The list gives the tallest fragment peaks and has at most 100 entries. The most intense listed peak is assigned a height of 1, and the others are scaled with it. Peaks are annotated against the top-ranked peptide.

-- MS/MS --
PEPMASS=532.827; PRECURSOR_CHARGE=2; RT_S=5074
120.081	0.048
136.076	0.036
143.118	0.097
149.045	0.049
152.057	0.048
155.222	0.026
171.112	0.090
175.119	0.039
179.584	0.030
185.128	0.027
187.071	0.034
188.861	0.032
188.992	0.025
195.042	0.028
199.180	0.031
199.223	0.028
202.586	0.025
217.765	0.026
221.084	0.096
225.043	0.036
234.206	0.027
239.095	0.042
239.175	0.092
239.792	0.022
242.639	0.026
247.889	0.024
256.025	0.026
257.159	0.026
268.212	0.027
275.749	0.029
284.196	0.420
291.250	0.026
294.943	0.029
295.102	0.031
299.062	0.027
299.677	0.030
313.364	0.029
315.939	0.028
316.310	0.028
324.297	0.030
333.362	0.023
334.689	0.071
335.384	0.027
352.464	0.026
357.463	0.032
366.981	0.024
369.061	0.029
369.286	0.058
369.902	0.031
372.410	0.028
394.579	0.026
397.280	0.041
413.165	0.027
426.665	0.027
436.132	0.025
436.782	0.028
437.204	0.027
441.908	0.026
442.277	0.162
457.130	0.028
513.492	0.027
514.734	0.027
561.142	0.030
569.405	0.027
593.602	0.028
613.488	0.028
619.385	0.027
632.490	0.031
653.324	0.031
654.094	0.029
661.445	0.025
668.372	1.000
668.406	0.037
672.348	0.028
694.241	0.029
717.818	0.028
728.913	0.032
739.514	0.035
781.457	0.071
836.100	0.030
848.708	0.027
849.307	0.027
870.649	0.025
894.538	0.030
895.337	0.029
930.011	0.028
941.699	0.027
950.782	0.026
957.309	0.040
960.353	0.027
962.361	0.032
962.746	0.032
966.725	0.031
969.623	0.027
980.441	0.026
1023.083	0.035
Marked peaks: [(143.118, "a2"), (171.112, "b2"), (175.119, "y1"), (257.159, "y2-NH3"), (284.196, "b3"), (334.689, "y6++"), (369.286, "a4"), (397.280, "b4"), (442.277, "y4"), (668.372, "y6"), (781.457, "y7"), (894.538, "y8")]
Ranked matches:
1. GLLIPEPAVR [99%]
Modified residues: none | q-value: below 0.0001 | From protein: PPM-type phosphatase domain-containing protein (CHLRE_03g201400v5, A0A2K3DZC7) | Residues: 599-608 | Species: Chlamydomonas reinhardtii | Neutral mass: 1063.639 Da | Stretches of unproven order: G1-L2, P5-E6, P7-V9

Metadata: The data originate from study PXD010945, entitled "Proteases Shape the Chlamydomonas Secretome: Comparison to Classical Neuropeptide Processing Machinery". Sample source (organism): Chlamydomonas reinhardtii. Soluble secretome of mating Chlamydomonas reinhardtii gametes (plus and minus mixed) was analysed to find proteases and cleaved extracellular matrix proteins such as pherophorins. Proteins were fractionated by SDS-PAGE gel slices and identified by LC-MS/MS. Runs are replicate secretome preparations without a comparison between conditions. Recorded for this sample: material: soluble secretome of mating gametes; extract: SDS-PAGE gel slice, tryptic digest. The digestion used trypsin. Instrument: Orbitrap Fusion.